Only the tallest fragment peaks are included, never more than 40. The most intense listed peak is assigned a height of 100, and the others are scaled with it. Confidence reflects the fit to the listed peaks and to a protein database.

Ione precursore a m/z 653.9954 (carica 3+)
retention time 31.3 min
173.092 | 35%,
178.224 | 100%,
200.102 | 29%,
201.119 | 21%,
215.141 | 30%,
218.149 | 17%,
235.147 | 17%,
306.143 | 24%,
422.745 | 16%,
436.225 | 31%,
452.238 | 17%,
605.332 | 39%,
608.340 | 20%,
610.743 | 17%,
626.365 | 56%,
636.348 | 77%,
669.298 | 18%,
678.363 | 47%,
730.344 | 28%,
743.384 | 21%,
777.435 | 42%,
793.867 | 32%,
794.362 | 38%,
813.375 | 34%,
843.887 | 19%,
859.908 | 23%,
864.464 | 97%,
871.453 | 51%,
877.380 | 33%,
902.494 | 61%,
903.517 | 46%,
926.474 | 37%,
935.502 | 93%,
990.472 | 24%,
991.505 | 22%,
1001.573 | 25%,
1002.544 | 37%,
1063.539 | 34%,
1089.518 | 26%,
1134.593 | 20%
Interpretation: VM(ox)RPATAQVLM(ox)DYYAAK
Match probability: 0.90
PTMs: oxidation on M2 and oxidation on M11; Molecular formula: C86H138N22O26S2; Theoretical neutral mass: 1958.9594 Da; Precursor error: +2.5 ppm; Share of listed intensity explained: 20%; Observed mass: 1958.964 Da
Identified fragments: 201.119: y2-NH3, 218.149: y2, 436.225: b8²⁺, 730.344: y6, 743.384: b7, 813.375: y7-CH4SO, 871.453: b8, 877.380: y7, 990.472: y8, 1089.518: y9

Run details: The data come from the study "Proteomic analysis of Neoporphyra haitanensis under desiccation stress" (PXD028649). Material from Pyropia haitanensis was analysed. Experimental condition: material: thalli; treatment: desiccation to 5% relative water content. The protease here was trypsin. MS2 spectra: HCD, acquired on Orbitrap Fusion Lumos.